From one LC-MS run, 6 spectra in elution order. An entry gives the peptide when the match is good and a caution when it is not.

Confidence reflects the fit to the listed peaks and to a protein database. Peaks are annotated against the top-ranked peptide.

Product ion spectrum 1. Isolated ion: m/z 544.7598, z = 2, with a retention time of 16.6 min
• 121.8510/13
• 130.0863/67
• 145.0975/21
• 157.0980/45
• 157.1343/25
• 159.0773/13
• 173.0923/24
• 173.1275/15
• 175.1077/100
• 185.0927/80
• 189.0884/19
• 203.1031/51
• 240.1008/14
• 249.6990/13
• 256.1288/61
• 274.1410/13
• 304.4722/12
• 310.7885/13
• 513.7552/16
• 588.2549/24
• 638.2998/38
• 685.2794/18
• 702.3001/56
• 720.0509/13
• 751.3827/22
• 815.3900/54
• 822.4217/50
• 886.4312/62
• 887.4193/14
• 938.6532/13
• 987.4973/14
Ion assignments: 145.0975 = int TA-CO | 173.0923 = int TA | 175.1077 = a2 | 185.0927 = b2-H2O | 203.1031 = b2 | 256.1288 = b3-H2O | 274.1410 = b3 | 588.2549 = y5 | 638.2998 = y6-CH4SO | 685.2794 = y6-NH3 | 702.3001 = y6 | 751.3827 = y7-CH4SO | 815.3900 = y7 | 822.4217 = y8-CH4SO | 886.4312 = y8
ID: TTALNNM[+15.9949]DGK[+8.0142] - 0.75 or something else - 0.25

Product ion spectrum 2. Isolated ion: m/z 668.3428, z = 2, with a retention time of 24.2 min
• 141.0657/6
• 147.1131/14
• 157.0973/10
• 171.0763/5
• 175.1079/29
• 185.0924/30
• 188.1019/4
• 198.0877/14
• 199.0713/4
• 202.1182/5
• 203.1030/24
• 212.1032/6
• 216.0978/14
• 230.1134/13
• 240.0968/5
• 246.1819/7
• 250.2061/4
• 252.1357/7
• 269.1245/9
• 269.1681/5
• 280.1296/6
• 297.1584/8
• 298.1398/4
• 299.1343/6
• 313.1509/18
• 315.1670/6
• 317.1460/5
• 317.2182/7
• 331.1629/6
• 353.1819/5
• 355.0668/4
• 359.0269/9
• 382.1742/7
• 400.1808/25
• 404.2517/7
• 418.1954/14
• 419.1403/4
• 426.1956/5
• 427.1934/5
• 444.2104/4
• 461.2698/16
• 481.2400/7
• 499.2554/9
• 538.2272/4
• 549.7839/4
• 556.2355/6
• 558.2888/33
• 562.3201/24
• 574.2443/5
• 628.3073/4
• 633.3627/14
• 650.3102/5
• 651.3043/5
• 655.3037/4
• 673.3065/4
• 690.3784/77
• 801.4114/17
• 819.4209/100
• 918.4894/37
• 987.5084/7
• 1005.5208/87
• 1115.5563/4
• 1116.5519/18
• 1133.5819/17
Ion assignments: 147.1131 = y1 | 175.1079 = a2 | 185.0924 = b2-H2O | 188.1019 = int QS-CO | 198.0877 = int QS-H2O | 202.1182 = int TQ-CO | 203.1030 = b2 | 212.1032 = int TQ-H2O | 216.0978 = int QS | 230.1134 = int TQ | 246.1819 = y2 | 297.1584 = int QSV-H2O | 299.1343 = int TQS-H2O | 313.1509 = b3-H2O | 315.1670 = int QSV | 317.1460 = int TQS | 317.2182 = y3 | 331.1629 = b3 | 400.1808 = b4-H2O | 404.2517 = y4 | 418.1954 = b4 | 444.2104 = int QSVE | 461.2698 = y5 | 499.2554 = b5-H2O | 558.2888 = y12-H2O²⁺ | 562.3201 = y6 | 633.3627 = y7 | 690.3784 = y8 | 801.4114 = y9-H2O | 819.4209 = y9 | 918.4894 = y10 | 987.5084 = y11-H2O | 1005.5208 = y11 | 1116.5519 = y12-NH3 | 1133.5819 = y12
ID: TTQSVEGATGSAVK - 0.99
Theoretical neutral mass: 1334.6678 Da; Error: +2.4 ppm; Explained intensity: 82%; Backbone bonds with an ion: 12 of 13; Protein's organism: Homo sapiens; Order not fixed by the main ion series: none

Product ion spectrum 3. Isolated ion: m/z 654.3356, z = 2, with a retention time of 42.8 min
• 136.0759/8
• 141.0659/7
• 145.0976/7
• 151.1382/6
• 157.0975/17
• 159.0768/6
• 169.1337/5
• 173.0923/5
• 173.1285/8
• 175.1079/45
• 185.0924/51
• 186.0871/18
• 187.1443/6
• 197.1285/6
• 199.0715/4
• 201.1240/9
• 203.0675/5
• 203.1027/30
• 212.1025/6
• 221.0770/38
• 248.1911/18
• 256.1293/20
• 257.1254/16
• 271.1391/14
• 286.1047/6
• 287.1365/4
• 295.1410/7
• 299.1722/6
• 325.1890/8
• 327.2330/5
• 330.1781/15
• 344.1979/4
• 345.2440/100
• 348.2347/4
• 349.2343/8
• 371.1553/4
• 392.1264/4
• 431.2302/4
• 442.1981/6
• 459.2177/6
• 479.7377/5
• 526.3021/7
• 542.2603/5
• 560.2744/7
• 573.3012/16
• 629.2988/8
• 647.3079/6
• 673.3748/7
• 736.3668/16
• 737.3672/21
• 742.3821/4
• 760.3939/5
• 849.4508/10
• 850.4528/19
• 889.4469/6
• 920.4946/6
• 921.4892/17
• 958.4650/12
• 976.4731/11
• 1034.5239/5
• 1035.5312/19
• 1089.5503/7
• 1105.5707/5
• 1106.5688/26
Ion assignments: 136.0759 = Y immonium | 145.0976 = int TA-CO | 151.1382 = y1 | 173.0923 = int TA | 175.1079 = a2 | 185.0924 = b2-H2O | 186.0871 = int AN | 203.1027 = b2 | 248.1911 = y2 | 256.1293 = b3-H2O | 257.1254 = int ANA | 287.1365 = int TAN | 299.1722 = int NAI | 327.2330 = y3-H2O | 345.2440 = y3 | 371.1553 = b4-NH3 | 392.1264 = int YC[+125.0477] | 442.1981 = b5-NH3 | 459.2177 = b5 | 573.3012 = y4 | 736.3668 = y5 | 849.4508 = y6 | 920.4946 = y7 | 1034.5239 = y8 | 1105.5707 = y9
ID: TTANAIYC[+125.0477]PPK[+4.0251] - 0.90
Protein's organism: Homo sapiens

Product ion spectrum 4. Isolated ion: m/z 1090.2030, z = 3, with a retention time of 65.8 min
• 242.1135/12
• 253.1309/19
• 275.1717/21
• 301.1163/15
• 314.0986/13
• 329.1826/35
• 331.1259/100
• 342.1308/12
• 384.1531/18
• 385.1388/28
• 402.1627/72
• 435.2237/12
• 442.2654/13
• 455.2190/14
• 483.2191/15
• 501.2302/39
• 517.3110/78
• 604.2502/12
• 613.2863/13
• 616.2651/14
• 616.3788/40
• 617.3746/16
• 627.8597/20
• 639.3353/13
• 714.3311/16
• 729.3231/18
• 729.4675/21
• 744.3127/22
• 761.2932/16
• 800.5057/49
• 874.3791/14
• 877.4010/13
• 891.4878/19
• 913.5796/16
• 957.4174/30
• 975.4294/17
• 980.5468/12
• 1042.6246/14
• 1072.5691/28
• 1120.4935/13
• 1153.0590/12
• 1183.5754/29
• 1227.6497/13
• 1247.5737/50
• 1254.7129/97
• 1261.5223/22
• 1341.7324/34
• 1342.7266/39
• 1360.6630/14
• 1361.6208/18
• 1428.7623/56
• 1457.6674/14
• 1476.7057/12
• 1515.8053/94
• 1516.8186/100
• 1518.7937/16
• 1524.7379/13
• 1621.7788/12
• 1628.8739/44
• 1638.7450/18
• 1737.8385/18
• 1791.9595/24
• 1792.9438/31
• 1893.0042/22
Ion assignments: 275.1717 = y3 | 301.1163 = int NDA | 314.0986 = b3-NH3 | 331.1259 = b3 | 342.1308 = int PDE | 384.1531 = b4-H2O | 385.1388 = b4-NH3 | 402.1627 = b4 | 483.2191 = b5-H2O | 501.2302 = b5 | 517.3110 = y4 | 616.2651 = b6 | 616.3788 = y5 | 627.8597 = y11²⁺ | 639.3353 = int PDEIAL | 729.4675 = y6 | 744.3127 = b8 | 800.5057 = y7 | 913.5796 = y8 | 1042.6246 = y9 | 1254.7129 = y11 | 1261.5223 = b13 | 1341.7324 = y12 | 1342.7266 = y12+i | 1428.7623 = y13 | 1457.6674 = b15-H2O | 1515.8053 = y14 | 1516.8186 = y14+i | 1628.8739 = y15 | 1638.7450 = b16 | 1791.9595 = y16 | 1893.0042 = y17
ID: TNDAVDGATESAELTYISSSPDEIALVK[+114.0429]GAK selected as M+2 - 0.99
Theoretical neutral mass: 3265.5838 Da; Explained intensity: 67%; Backbone bonds with an ion: 20 of 30; Protein's organism: Homo sapiens; Order not fixed by the main ion series: T1-D3, G7-A8, T9-E13, P21-D22, G29-K31

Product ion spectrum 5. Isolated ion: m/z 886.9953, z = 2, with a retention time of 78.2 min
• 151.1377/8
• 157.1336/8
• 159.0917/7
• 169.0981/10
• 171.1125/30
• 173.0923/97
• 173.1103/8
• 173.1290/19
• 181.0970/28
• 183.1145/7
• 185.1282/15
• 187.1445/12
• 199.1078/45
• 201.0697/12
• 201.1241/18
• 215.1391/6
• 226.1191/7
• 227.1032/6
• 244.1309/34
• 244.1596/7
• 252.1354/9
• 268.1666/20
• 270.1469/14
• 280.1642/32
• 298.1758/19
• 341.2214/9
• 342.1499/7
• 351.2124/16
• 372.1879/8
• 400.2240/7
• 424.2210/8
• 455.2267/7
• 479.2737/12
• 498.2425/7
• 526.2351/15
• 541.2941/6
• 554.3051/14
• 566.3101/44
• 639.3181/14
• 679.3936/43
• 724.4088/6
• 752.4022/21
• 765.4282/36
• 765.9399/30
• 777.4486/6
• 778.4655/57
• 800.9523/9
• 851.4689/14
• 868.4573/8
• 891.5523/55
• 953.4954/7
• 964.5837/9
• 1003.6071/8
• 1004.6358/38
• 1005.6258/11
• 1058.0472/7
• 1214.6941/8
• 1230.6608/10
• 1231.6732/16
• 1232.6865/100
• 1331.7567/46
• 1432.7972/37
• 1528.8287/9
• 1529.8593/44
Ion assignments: 151.1377 = y1 | 169.0981 = int AP | 171.1125 = int PT-CO | 173.0923 = b2 | 173.1290 = int TV-CO | 181.0970 = int PT-H2O | 183.1145 = int TV-H2O | 199.1078 = int PT | 201.1241 = int TV | 226.1191 = b3-H2O | 244.1309 = b3 | 252.1354 = int APT-H2O | 270.1469 = int APT | 280.1642 = int PTV-H2O | 298.1758 = int PTV | 342.1499 = int C[+125.0477]L | 351.2124 = y3 | 424.2210 = b5-H2O | 479.2737 = y4 | 526.2351 = int PTVC[+125.0477] | 541.2941 = b6 | 554.3051 = int VC[+125.0477]LL | 566.3101 = y5 | 639.3181 = int PTVC[+125.0477]L | 679.3936 = y6 | 752.4022 = int PTVC[+125.0477]LL | 765.4282 = y13²⁺ | 778.4655 = y7 | 800.9523 = y14²⁺ | 891.5523 = y8 | 1004.6358 = y9 | 1214.6941 = y10-H2O | 1232.6865 = y10 | 1331.7567 = y11 | 1432.7972 = y12 | 1529.8593 = y13
ID: TAAPTVC[+125.0477]LLVLSQAEK[+4.0251] - 0.90
Protein's organism: Homo sapiens

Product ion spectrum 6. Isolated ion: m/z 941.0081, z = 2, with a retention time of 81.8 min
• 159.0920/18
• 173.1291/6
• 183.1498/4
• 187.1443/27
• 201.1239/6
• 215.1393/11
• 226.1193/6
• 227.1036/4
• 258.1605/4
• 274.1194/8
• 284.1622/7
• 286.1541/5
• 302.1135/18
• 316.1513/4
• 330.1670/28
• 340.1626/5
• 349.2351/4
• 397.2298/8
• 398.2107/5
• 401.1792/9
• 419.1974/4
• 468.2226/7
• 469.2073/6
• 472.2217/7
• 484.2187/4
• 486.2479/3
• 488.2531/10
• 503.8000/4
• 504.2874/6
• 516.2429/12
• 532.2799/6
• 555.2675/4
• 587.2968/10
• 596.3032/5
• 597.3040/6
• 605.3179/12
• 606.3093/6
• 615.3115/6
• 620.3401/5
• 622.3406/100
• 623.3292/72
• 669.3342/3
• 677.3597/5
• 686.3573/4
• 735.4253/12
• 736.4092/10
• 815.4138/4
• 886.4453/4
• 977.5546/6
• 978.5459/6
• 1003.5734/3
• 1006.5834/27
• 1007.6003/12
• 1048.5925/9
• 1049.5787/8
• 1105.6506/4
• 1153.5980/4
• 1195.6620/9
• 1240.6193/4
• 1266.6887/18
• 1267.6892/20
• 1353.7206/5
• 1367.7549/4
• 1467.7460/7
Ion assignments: 159.0920 = W immonium | 187.1443 = a2 | 215.1393 = b2 | 226.1193 = int PQ | 258.1605 = int WV-CO | 274.1194 = int DW-CO | 286.1541 = int WV | 302.1135 = int DW | 330.1670 = b3 | 340.1626 = int PQN | 397.2298 = y3 | 468.2226 = int PQNQ | 472.2217 = int DWVA | 488.2531 = a4 | 516.2429 = b4 | 597.3040 = b5-H2O | 605.3179 = y5-NH3 | 615.3115 = b5 | 622.3406 = y5 | 686.3573 = b6 | 735.4253 = y6 | 815.4138 = b7-H2O | 886.4453 = b8-H2O | 977.5546 = y8 | 1048.5925 = y9 | 1195.6620 = y10 | 1266.6887 = y11 | 1267.6892 = y11+i | 1467.7460 = b13-NH3
ID: TIDWVAFAEIIPQNQK[+8.0142] - 0.99
Theoretical neutral mass: 1879.9923 Da; Error: +4.9 ppm; Explained intensity: 58%; Backbone bonds with an ion: 10 of 15; Protein's organism: Homo sapiens; Order not fixed by the main ion series: T1-I2, E9-I10, P12-Q13, N14-K16

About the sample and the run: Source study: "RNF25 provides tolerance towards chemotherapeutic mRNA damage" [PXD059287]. Sample origin: Homo sapiens. Sample conditions: strain: HAP1; material: cells; dose: 5 µM; time: 4 hours; extract: diGly (ubiquitin remnant) peptide enrichment. Protein digestion was performed with trypsin. Spectra were acquired by HCD fragmentation; the instrument was Q Exactive Plus.